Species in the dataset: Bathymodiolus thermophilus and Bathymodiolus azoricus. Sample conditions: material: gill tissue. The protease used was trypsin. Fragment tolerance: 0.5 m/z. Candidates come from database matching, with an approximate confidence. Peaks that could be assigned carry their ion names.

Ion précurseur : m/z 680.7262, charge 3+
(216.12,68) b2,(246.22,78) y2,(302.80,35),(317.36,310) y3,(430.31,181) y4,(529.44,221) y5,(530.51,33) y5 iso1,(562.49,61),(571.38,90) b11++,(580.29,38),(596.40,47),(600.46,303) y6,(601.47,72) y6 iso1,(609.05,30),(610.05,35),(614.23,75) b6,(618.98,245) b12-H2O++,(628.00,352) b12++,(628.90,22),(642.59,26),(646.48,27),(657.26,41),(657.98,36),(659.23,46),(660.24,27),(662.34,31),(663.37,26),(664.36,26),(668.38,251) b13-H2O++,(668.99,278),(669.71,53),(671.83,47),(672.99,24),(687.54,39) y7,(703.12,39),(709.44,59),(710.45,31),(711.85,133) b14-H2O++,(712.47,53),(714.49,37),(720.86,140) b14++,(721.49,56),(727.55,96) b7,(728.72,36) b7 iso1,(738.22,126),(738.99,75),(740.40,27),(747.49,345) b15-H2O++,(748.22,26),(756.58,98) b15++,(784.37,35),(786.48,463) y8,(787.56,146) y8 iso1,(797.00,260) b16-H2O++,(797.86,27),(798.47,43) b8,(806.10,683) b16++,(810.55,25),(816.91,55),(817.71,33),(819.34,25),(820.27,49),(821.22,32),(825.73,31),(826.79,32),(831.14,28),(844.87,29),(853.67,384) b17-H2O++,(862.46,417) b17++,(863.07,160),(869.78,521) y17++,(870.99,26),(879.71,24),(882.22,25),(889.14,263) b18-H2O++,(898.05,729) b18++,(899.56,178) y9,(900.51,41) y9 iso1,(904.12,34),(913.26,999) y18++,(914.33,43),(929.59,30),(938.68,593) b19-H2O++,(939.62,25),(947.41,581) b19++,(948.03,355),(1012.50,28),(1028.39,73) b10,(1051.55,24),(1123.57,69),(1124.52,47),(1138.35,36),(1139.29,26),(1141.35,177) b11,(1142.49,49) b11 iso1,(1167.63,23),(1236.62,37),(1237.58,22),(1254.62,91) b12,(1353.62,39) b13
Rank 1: NTSPTLLADDLIVSAVLAVK
Posterior probability: 0.99
Modifications: none | Calculated mass: 2039.1514 Da | Error: +2.6 ppm | Bond coverage: 15 of 19 | Observed mass: 2039.157 Da